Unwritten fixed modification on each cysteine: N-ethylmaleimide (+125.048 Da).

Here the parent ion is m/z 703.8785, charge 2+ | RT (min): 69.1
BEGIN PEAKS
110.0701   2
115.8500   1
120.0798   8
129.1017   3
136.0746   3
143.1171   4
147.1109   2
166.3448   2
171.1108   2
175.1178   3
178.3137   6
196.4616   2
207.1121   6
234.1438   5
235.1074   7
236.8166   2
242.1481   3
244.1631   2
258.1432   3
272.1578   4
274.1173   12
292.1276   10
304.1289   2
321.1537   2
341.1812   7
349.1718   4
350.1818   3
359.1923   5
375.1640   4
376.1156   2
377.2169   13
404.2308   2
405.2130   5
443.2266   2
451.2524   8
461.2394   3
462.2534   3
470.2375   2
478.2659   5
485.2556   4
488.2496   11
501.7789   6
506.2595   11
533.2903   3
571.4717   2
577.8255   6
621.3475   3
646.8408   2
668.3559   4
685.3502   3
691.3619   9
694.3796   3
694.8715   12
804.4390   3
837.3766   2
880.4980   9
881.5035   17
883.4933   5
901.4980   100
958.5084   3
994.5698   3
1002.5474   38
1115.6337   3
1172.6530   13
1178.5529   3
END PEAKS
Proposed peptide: FSGLTPLGTALDSK
Confidence: near certain
Alternative assignments: none
Monoisotopic mass: 1405.7453 Da; Mass error: -2.0 ppm; Explained intensity: 75%; Order taken from the database: F1-S2, G8-T9
Annotation:
m/z 120.0798: Imm-F
m/z 129.1017: y(1)-H2O
m/z 143.1171: internal GL-CO
m/z 147.1109: y(1)
m/z 171.1108: internal GL
m/z 207.1121: a(2)
m/z 234.1438: y(2)
m/z 235.1074: b(2)
m/z 258.1432: internal SGL
m/z 272.1578: internal GLT
m/z 274.1173: b(3)-H2O
m/z 292.1276: b(3)
m/z 349.1718: y(3)
m/z 359.1923: internal SGLT
m/z 377.2169: a(4)
m/z 405.2130: b(4)
m/z 451.2524: y(9)(2+)
m/z 462.2534: y(4)
m/z 478.2659: a(5)
m/z 488.2496: b(5)-H2O
m/z 501.7789: y(10)(2+)
m/z 506.2595: b(5)
m/z 533.2903: y(5)
m/z 577.8255: y(12)-H2O(2+)
m/z 621.3475: y(13)-H2O(2+)
m/z 691.3619: y(7)
m/z 694.8715: prec-H2O(2+)
m/z 804.4390: y(8)
m/z 883.4933: y(9)-H2O
m/z 901.4980: y(9)
m/z 1002.5474: y(10)
m/z 1115.6337: y(11)
m/z 1172.6530: y(12)

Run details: The study covers Yarrowia lipolytica and Rhodotorula toruloides. Conditions of this sample: strain: IFO0880; material: cells; method: label-free data-dependent acquisition, Orbitrap Fusion Lumos. Proteins were digested with trypsin. Fragment ions were generated by HCD.